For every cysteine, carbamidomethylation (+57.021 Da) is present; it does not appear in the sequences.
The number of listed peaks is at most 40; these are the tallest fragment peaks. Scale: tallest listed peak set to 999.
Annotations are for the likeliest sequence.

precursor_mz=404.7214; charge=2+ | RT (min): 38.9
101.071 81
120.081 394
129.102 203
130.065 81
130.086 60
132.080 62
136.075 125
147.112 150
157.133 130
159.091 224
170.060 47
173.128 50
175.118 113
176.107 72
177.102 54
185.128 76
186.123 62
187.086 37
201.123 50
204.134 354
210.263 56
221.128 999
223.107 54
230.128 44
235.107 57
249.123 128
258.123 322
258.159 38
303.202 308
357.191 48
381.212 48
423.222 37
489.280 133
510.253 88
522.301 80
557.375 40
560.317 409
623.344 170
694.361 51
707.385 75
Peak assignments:
221.128 a_2
560.317 y_5
120.081 immonium F
204.134 y_2
258.123 AW internal
303.202 y_3
159.091 immonium W
129.102 y_1-H2O
147.112 y_1
489.280 y_4
249.123 b_2
707.385 y_6
186.123 y_2-H2O
130.086 y_1-NH3
357.191 AWV internal
230.128 AW-CO internal
Top hit: TFAWVGK (99%)
Elemental formula: C40H57N9O9
Backbone bonds with an ion: 6 of 6
Neutral mass: 807.428 Da
Order taken from the database: none

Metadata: Sample from Actinia fragacea. Conditions of this sample: material: nematocysts; extract: SDT buffer protein extract, trypsin digest. The peptides result from digestion with trypsin. Acquisition was done on Q Exactive HF.